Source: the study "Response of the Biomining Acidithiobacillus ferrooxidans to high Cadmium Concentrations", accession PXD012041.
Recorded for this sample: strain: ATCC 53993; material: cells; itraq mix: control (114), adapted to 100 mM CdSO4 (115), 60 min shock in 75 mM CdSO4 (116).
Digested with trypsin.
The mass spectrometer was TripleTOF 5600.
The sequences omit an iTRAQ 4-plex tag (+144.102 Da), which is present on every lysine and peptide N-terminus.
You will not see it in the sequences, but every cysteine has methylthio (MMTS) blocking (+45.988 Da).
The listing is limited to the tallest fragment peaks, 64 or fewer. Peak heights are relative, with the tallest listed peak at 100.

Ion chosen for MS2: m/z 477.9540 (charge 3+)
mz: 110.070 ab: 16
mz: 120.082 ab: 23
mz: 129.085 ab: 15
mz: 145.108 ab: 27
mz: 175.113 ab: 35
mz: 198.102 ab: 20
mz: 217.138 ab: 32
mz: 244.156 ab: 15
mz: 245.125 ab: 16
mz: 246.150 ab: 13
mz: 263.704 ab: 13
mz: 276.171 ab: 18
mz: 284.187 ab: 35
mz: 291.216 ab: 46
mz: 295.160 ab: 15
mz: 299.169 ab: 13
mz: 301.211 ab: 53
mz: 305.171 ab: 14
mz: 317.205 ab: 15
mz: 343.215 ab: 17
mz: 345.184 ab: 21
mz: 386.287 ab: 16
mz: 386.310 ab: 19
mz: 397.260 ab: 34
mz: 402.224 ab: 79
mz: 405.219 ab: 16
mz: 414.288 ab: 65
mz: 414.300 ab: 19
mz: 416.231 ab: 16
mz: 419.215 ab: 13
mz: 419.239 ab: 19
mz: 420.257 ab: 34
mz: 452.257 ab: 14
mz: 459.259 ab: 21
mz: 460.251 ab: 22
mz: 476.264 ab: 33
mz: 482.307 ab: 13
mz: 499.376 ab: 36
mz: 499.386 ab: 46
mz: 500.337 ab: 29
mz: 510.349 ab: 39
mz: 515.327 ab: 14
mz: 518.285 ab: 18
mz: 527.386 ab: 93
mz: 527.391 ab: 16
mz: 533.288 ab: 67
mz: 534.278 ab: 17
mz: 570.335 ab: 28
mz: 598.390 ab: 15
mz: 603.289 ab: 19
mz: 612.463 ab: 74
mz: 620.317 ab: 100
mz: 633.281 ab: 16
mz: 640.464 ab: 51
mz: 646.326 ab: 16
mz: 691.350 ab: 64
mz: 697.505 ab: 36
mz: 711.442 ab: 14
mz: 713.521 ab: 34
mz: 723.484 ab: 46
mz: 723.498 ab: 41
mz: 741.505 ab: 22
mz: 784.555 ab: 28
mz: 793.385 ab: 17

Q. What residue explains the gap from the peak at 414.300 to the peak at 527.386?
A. The interval measures 113.086 and matches leucine or isoleucine (L/I), residue mass 113.084.

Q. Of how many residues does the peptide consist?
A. The peptide is 12 residues long.

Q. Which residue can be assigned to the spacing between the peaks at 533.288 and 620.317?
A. Difference 87.029, in line with serine (S) (residue mass 87.032).

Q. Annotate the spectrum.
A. immonium F = 120.082, whole tag = 145.108, b1 = 301.211, b2 = 414.300, y3 = 419.239, y4 = 476.264, a3 = 499.386, b3-NH3 = 510.349, b3 = 527.386, y5 = 533.288, y6-NH3 = 603.289, y6 = 620.317, b4 = 640.464, y7 = 691.350, a5 = 713.521, b5-H2O = 723.498, b5 = 741.505

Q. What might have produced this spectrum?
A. RILLTASGGPFR
Confidence: 99%
Competing matches: -

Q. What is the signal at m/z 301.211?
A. The annotation at m/z 301.211 is b1, which stands for the first residue (R), charge 1+.

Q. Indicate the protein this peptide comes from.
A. 1-deoxy-D-xylulose 5-phosphate reductoisomerase (dxr, B5EQQ4), residues 170 to 181.

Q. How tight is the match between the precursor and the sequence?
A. Against the calculated m/z of 477.9566, the error is -5.4 ppm.

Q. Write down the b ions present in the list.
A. b1, b2, b3, b4 and b5.